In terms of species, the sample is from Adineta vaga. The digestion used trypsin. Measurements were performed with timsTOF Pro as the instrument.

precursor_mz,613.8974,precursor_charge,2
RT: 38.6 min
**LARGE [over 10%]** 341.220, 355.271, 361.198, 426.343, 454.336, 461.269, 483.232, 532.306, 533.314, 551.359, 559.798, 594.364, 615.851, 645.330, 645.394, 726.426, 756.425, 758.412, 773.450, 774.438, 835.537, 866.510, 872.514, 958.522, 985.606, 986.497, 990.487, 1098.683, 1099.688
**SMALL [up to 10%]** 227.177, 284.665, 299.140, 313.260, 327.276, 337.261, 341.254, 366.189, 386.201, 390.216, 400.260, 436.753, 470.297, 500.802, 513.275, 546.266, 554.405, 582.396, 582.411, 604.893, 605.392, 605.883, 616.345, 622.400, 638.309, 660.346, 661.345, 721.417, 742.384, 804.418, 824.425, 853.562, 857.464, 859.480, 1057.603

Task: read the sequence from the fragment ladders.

The precursor, m/z 613.8974 with charge state 2+, has neutral mass 1225.780 Da.

From a start of water plus a proton (19.018), the y ions read from the C-terminal end:
y 461.269: +442.251 = an open gap
y 532.306: +71.037 = A
y 645.394: +113.088 = L/I
y 773.450: +128.056 = Q
y 872.514: +99.064 = V
y 985.606: +113.092 = L/I
y 1098.683: +113.077 = L/I
Beyond the last y ion, up to the whole peptide (MH+): 128.10 = K

b fragments, read from the N-terminus, starting with one proton (1.007):
b 355.271: +354.264 = an open gap
b 454.336: +99.065 = V
b 582.396: +128.060 = Q
b 853.562: +271.166 = an open gap
The gap from the last b ion to the whole peptide (MH+, less water) is 355.21, which corresponds to an open gap

From b 853.562, y 461.269 and the neutral mass: 87.04 = S

These steps get as far as KLLVQLAS<355.21>, leaving the gaps open. Each L may be isoleucine.

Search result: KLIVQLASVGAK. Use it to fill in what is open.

The gap of 355.21 is VGAK, calculated 355.222.
Peptide mass: 1225.776 Da (calculated).

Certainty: confident
Peak assignments:
985.606 → y10
872.514 → y9
773.450 → y8
645.394 → y7
355.271 → b3
341.220 → internal IVQ
454.336 → b4
1098.683 → y11
532.306 → y6
461.269 → y5
756.425 → y8-NH3
835.537 → b8-H2O
426.343 → a4
605.392 → precursor-NH3²⁺
604.893 → precursor-H2O²⁺
853.562 → b8
327.276 → a3
582.396 → b5
337.261 → b3-H2O